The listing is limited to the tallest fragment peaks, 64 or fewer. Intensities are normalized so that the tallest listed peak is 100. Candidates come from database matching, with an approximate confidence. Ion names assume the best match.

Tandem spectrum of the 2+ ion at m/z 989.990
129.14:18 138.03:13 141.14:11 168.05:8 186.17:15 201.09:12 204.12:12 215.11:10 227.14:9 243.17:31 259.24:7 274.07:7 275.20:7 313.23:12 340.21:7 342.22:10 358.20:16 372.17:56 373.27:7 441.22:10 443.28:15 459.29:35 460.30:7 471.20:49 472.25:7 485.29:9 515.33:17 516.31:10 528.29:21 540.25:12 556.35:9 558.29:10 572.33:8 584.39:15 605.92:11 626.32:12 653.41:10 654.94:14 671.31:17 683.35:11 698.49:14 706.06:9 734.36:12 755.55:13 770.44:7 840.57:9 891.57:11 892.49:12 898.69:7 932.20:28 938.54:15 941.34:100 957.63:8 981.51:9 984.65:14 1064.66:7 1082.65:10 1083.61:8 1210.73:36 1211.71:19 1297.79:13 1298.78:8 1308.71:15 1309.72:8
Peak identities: [(275.20, "y2 +KK"), (459.29, "y4 +PS"), (626.32, "y5 +S[+79.9663]"), (938.54, "y8 +PSK"), (1082.65, "y10 +GS"), (1308.71, "y12 +PE"), (654.94, "y12++"), (698.49, "y13++ +S"), (243.17, "b2 +IE"), (372.17, "b3 +E"), (471.20, "b4 +V"), (584.39, "b5 +L"), (671.31, "b6 +S"), (129.14, "y1-H2O"), (528.29, "y5-H3PO4"), (840.57, "y8-H3PO4"), (984.65, "y10-H3PO4"), (1064.66, "y10-H2O"), (1210.73, "y12-H3PO4"), (605.92, "y12-H3PO4++"), (1297.79, "y13-H3PO4"), (706.06, "y14-H3PO4++"), (653.41, "b6-H2O"), (215.11, "a2"), (443.28, "a4"), (556.35, "a5"), (941.34, "prec-H3PO4++"), (373.27, "b3 M+1"), (460.30, "y4 M+1"), (472.25, "b4 M+1"), (1083.61, "y10 M+1"), (1298.78, "y13-H3PO4 M+1"), (1309.72, "y12 M+1")]
Rank 1: IEEVLSPEGSPSKS[+79.9663]PSKK
P(correct): 98%
Mods: phosphorylation on S14 | Chemical formula: C82H140N21O33P | Monoisotopic mass: 1977.9660 Da | Share of listed intensity explained: 64% | Precursor neutral mass: 1977.965 Da

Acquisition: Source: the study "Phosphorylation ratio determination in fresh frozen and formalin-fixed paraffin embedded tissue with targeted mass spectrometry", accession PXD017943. Species sampled: Homo sapiens. Sample conditions: material: fresh frozen brain tissue; clinical group: normal brain. Run on Orbitrap Fusion Lumos. Fragment masses are of low resolution, good to about 0.5 m/z.